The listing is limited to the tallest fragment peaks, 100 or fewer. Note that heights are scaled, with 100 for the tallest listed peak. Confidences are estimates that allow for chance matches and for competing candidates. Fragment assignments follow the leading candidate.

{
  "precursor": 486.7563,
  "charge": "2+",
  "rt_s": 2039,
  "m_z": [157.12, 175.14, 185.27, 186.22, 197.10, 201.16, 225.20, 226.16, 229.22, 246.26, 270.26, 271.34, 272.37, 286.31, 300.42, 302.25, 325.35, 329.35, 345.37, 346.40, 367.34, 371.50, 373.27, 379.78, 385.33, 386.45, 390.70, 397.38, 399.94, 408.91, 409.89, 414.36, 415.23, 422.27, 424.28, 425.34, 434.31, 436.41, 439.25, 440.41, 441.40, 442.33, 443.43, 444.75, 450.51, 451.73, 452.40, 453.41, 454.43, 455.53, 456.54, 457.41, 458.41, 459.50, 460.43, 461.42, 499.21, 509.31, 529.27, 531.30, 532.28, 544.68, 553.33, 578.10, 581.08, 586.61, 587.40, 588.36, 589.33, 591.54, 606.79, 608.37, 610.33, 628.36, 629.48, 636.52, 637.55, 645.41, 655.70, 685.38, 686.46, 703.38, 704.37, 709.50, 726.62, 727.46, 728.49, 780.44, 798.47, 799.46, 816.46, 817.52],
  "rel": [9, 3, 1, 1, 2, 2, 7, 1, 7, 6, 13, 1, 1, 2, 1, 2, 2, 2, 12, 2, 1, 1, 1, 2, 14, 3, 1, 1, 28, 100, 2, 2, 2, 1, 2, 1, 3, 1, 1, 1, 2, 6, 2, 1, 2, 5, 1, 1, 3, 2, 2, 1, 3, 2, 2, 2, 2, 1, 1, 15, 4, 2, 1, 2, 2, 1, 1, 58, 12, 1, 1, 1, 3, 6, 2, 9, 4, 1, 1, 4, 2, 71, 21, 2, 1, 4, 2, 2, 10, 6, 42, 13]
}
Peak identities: b2 = 157.12 | y1 = 175.14 | y2-NH3 = 229.22 | y2 = 246.26 | b3 = 270.26 | y3 = 345.37 | b4 = 385.33 | b4 M+1 = 386.45 | y8-H2O++ = 399.94 | y8++ = 408.91 | b5 = 442.33 | b5 M+1 = 443.43 | y9++ = 458.41 | b6 = 499.21 | y5 = 531.30 | y5 M+1 = 532.28 | y6 = 588.36 | y6 M+1 = 589.33 | b7-H2O = 610.33 | b7 = 628.36 | b7 M+1 = 629.48 | y7-H2O = 685.38 | y7-H2O M+1 = 686.46 | y7 = 703.38 | y7 M+1 = 704.37 | b8 = 727.46 | b8 M+1 = 728.49 | b9 = 798.47 | y8 = 816.46 | y8 M+1 = 817.52
Candidates:
- GVLDGGEVAR [secure, 99%]
Mods: none | Intensity explained: 80% | Backbone bonds with an ion: 9 of 9 | Neutral mass: 971.498 Da | Stretches of unproven order: none

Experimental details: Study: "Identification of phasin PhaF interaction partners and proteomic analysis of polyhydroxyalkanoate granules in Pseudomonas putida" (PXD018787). Organism: Pseudomonas putida KT2440. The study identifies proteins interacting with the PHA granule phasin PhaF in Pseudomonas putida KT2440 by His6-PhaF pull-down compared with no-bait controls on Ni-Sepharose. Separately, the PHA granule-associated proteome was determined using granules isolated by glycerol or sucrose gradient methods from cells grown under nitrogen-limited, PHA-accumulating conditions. Recorded for this sample: strain: KT2440; material: PHA granules; medium: M63 nitrogen-limited minimal medium with 15 mM sodium octanoate; time: 24 hours; extract: sucrose gradient granule isolation. For digestion, trypsin was used. Recorded with CID fragmentation (instrument: LTQ Orbitrap Velos). Fragment masses are of low resolution, good to about 0.5 m/z.